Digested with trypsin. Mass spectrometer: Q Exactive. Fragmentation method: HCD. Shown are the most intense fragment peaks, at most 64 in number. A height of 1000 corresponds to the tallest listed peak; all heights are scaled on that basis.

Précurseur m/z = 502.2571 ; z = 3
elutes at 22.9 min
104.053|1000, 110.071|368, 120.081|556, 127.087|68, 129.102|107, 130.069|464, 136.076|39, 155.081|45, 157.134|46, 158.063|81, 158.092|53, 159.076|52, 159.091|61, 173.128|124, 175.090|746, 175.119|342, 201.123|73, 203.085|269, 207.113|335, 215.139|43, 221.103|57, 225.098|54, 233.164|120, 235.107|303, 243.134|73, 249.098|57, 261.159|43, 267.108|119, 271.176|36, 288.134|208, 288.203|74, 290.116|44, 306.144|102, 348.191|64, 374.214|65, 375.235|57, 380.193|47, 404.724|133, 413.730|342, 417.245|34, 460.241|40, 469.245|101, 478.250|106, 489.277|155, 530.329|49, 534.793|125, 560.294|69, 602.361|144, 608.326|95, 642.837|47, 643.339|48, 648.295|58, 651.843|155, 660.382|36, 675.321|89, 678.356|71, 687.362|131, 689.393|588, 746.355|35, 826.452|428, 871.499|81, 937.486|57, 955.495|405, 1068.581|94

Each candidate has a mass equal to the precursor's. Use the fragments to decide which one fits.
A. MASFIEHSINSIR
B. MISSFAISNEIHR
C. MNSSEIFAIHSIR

A (MASFIEHSINSIR).

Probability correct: 99%
Annotation:
- 104.053: imm. M
- 175.090: a2+
- 689.393: y6+
- 120.081: imm. F
- 826.452: y7+
- 955.495: y8+
- 110.071: imm. H
- 175.119: y1+
- 413.730: y7++
- 207.113: SF-CO internal
- 235.107: SF internal
- 203.085: b2+
- 288.134: ASF-H2O internal
- 489.277: y4+
- 651.843: y11++
- 602.361: y5+
- 404.724: y7-H2O++
- 687.362: y12++
- 534.793: y9++
- 173.128: SI-CO internal
- 233.164: FI-CO internal
- 267.108: EH internal
- 478.250: y8++
- 306.144: ASF internal
- 469.245: y8-H2O++
- 608.326: y10++
- 1068.581: y9+
- 288.203: y2+
- 201.123: SI internal
- 243.134: IE internal
- 678.356: y12-H2O++
- 348.191: SFI internal
- 937.486: y8-H2O+
- 249.098: EH-H2O internal
- 375.235: y3+
- 225.098: HS internal
- 158.092: y1-NH3+
- 159.076: AS internal
- 643.339: y11-H2O++ 13C
- 642.837: y11-H2O++
- 380.193: IEH internal
- 290.116: b3+
- 215.139: IE-CO internal
- 261.159: FI internal
- 271.176: y2-NH3+